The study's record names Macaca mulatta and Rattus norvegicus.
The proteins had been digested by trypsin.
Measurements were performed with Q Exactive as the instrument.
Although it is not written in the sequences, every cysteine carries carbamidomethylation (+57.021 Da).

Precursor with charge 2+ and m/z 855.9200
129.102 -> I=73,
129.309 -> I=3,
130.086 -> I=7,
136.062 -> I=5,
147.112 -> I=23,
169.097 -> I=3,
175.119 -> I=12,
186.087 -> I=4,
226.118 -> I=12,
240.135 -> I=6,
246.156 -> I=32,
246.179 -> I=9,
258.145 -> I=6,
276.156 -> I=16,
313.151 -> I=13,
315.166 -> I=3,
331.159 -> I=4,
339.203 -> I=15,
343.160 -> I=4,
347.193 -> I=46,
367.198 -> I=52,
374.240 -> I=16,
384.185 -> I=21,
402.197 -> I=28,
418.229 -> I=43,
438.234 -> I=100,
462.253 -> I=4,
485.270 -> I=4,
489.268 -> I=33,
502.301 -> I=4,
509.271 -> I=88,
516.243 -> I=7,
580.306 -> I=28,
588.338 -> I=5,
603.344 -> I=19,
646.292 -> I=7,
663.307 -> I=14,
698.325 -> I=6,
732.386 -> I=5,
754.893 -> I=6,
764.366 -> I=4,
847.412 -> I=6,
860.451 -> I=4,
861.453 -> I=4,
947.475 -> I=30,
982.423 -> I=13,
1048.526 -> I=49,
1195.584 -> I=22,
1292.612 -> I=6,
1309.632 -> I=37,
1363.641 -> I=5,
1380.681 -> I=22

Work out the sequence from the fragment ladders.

Precursor m/z 855.9200, charge 2+, neutral mass 1709.825 Da.

y series (read from the C-terminus; start 19.018, water plus a proton):
y1 147.112: +128.094 = K
y2 246.179: +99.067 = V
y? 374.240: +128.061 = a gap that may be Q, or A + G (this step gives no order)
y? 502.301: +128.061 = Q
y? 603.344: +101.043 = T
y? 732.386: +129.042 = E
y? 860.451: +128.065 = Q
y? 947.475: +87.024 = S
y? 1048.526: +101.051 = T
y? 1195.584: +147.058 = F
y? 1309.632: +114.048 = N
y? 1380.681: +71.049 = A
MH+ minus the last y ion: 330.15 = a gap (residues unknown)

b ions: N-terminus first, starting mass one proton (1.007):
b? 331.159: +330.152 = a gap (residues unknown)
b? 402.197: +71.038 = A
b? 516.243: +114.046 = N
b? 663.307: +147.064 = F
b? 764.366: +101.059 = T

Together the steps give <330.152>ANFTSQETQ<128.061>VK, with each open stretch written as its mass.

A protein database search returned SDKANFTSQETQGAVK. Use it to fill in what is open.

- SDK: calculated 330.154, observed 330.152
- GA: calculated 128.059, observed 128.061
Total: 1709.822 Da calculated, 1709.825 Da from the precursor.

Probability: 99%
Fragment assignments:
129.10 → y1-18
1048.53 → y10
1309.63 → y12
947.48 → y9
402.20 → b4
147.11 → y1
1195.58 → y11
1380.68 → y13
384.19 → b4-18
603.34 → y6
374.24 → y4
663.31 → b6
313.15 → b3-18
246.18 → y2
130.09 → y1-17
516.24 → b5
646.29 → b6-17
847.41 → prec-17^2
754.89 → y14^2
1292.61 → y12-17
732.39 → y7
1363.64 → y13-17
331.16 → b3
861.45 → y8 13C
764.37 → b7
502.30 → y5
485.27 → y5-17
860.45 → y8
315.17 → int. DKA